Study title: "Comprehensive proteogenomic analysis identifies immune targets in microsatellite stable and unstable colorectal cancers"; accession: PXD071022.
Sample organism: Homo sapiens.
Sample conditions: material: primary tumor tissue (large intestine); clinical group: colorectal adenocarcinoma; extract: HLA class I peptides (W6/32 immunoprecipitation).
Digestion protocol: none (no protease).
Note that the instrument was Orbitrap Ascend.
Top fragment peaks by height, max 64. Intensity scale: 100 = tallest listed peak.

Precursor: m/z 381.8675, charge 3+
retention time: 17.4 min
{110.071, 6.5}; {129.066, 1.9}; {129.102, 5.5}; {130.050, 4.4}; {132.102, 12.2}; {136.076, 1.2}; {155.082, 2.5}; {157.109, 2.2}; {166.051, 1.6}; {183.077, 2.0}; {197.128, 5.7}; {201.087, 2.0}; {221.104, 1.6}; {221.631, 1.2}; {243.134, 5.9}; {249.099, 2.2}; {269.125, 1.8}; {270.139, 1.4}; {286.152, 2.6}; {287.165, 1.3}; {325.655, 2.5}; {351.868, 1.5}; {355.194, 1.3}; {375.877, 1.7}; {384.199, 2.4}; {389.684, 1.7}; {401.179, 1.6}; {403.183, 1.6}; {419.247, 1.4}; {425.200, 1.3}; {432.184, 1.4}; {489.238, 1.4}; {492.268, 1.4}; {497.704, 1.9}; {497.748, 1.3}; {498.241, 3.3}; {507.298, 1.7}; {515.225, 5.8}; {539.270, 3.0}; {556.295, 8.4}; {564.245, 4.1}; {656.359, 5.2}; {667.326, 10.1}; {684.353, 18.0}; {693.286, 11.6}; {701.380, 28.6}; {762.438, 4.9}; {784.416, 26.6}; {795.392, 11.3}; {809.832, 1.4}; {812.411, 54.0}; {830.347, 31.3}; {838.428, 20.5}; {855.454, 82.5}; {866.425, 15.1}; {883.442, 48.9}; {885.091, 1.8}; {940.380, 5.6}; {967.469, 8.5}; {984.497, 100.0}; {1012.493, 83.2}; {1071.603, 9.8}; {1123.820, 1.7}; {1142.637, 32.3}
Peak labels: y1 +L 132.102, b2 +RE 286.152, b3++ +R 221.631, b4 +N 556.295, b5 +Q 684.353, b6 +Q 812.411, b7 +A 883.442, b8 +E 1012.493, y2-H2O 243.134, b2-NH3 269.125, b4-NH3 539.270, b4-NH3++ 270.139, b5-NH3 667.326, b6-NH3 795.392, b7-NH3 866.425, b8-H2O++ 497.748, b8-NH3++ 498.241, a5 656.359, a6 784.416, a7 855.454, a8 984.497
Peptide call: RERNQQAEL
Match probability: 0.99
Modified residues: none | Mass error: +1.3 ppm | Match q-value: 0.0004 | Protein's organism: Homo sapiens | Neutral mass: 1142.581 Da